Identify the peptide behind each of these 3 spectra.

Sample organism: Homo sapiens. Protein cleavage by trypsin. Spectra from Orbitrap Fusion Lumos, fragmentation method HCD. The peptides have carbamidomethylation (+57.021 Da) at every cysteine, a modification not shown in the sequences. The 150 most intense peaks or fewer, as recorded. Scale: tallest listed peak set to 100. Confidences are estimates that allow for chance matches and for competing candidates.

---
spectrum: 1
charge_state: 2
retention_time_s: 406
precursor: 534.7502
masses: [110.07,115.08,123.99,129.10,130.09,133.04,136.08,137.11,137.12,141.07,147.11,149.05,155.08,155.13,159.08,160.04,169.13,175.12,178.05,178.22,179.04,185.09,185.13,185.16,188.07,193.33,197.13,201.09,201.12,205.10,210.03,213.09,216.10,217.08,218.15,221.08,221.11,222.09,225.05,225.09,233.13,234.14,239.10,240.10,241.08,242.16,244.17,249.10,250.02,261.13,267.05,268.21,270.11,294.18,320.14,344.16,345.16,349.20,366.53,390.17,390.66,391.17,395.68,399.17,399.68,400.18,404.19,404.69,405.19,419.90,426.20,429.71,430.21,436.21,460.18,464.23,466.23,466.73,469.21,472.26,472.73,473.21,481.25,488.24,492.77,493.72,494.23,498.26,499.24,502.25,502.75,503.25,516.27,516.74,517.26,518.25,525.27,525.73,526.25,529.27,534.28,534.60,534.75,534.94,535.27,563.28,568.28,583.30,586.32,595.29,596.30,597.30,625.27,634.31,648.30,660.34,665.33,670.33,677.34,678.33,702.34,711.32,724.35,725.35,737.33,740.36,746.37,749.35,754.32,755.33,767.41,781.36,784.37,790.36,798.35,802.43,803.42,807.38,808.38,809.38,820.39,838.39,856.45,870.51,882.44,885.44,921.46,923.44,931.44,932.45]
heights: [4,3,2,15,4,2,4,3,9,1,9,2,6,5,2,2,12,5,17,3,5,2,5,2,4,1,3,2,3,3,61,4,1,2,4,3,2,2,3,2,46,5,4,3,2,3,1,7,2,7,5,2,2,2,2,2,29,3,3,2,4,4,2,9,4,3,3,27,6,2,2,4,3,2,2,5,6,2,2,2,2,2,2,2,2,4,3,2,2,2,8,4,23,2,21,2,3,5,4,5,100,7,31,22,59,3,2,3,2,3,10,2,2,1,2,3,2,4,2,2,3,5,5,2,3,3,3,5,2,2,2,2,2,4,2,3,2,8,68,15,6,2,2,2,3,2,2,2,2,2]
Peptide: M[Oxidation]LPDK[Label:13C(6)15N(2)]DCR[Label:13C(6)15N(4)]
Probability correct: 99%
Close rivals: none found
Formula: C29[13C]12H71N7[15N]6O15S2
Share of listed intensity explained: 31%
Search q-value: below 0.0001
Precursor neutral mass: 1067.486 Da
Order not fixed by the main ion series: none
Peak labels:
ion	m/z
y1	185.13
y2	345.16
y3	460.18
y4	596.30
y5	711.32
y6	808.38
y6²⁺	404.69
y7	921.46
b2	261.13
b4	473.21
b6	724.35
y6-H2O	790.36
y6-H2O²⁺	395.68
b2-CH4SO	197.13
b3-CH4SO	294.18
a2	233.13
precursor-CH4SO²⁺	502.75
precursor²⁺	534.75
internal-PDK[Label:13C(6)15N(2)]	349.20
internal-PDK[Label:13C(6)15N(2)]D	464.23
immonium C(cam)	133.04
a2 13C	234.14
y6²⁺ 13C	405.19
precursor-CH4SO²⁺ 13C	503.25
y4 13C	597.30
b6 13C	725.35
y6 13C	809.38

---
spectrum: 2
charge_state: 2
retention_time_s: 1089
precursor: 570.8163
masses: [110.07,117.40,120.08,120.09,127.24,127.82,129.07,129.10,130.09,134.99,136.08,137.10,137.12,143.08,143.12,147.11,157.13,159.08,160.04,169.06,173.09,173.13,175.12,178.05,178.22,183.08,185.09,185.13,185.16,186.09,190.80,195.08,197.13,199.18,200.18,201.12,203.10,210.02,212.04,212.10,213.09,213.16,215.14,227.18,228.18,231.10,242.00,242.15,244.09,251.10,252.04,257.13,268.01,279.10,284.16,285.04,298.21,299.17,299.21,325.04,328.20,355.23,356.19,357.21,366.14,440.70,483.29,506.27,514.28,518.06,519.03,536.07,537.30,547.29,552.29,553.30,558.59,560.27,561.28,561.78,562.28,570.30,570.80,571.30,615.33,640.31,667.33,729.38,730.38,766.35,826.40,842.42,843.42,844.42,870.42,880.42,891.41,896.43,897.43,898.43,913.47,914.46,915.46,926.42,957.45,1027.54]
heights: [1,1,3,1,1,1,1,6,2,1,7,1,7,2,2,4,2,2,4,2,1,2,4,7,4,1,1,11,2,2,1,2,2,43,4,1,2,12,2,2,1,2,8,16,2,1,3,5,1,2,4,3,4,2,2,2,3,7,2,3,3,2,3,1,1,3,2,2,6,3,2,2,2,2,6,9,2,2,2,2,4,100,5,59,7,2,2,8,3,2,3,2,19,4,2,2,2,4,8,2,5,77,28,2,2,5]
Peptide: LIANNTTVER[Label:13C(6)15N(4)]
Probability correct: 99%
Close rivals: none found
Formula: C41[13C]6H83N11[15N]4O17
Share of listed intensity explained: 41%
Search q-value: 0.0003
Precursor neutral mass: 1139.618 Da
Order not fixed by the main ion series: T7-E9
Peak labels:
ion	m/z
y1	185.13
y4	514.28
y5	615.33
y6	729.38
y7	843.42
y8	914.46
y9	1027.54
b2	227.18
b3	298.21
y7-NH3	826.40
y8-NH3	897.43
a2	199.18
internal-TV-CO	173.13
internal-TT-H2O	185.09
internal-AN	186.09
internal-TV	201.12
internal-TT	203.10
internal-IAN	299.17
a2 13C	200.18
b2 13C	228.18
y6 13C	730.38
y7 13C	844.42
y8-NH3 13C	898.43
y8 13C	915.46

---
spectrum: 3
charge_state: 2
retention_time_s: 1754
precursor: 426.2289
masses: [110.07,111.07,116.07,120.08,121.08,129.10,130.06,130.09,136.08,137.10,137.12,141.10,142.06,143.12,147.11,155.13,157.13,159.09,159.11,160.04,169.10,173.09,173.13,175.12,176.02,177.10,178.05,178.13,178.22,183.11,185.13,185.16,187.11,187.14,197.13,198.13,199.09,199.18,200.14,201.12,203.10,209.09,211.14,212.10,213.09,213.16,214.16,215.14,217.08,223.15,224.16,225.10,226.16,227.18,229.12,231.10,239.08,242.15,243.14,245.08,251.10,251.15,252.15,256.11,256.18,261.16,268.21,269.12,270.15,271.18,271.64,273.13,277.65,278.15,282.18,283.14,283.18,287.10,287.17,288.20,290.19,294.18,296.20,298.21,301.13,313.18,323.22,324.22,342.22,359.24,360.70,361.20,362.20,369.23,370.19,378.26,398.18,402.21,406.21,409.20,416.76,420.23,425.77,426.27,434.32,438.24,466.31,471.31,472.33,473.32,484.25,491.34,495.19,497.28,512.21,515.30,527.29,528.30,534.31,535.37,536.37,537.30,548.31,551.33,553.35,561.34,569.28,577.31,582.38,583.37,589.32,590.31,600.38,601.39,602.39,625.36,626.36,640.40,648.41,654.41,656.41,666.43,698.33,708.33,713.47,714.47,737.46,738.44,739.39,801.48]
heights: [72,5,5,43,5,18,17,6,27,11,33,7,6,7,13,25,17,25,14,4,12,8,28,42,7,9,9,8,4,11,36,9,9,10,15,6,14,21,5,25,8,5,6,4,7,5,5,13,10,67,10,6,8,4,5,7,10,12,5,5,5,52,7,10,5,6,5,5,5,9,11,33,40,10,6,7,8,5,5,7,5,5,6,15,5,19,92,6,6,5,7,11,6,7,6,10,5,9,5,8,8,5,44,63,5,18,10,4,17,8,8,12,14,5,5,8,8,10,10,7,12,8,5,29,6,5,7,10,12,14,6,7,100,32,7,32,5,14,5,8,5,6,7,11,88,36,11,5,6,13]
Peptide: NWLDPAK[Label:13C(6)15N(2)]
Probability correct: 85%
Close rivals: none found
Formula: C33[13C]6H58N8[15N]2O11
Share of listed intensity explained: 14%
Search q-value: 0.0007
Precursor neutral mass: 850.443 Da
Order not fixed by the main ion series: N1-W2
Peak labels:
ion	m/z
y1	155.13
y2	226.16
y3	323.22
y4	438.24
y5	551.33
b2	301.13
y1-H2O	137.12
y4-H2O	420.23
y6-NH3²⁺	360.70
b4-NH3	512.21
a2	273.13
immonium W	159.09
y3 13C	324.22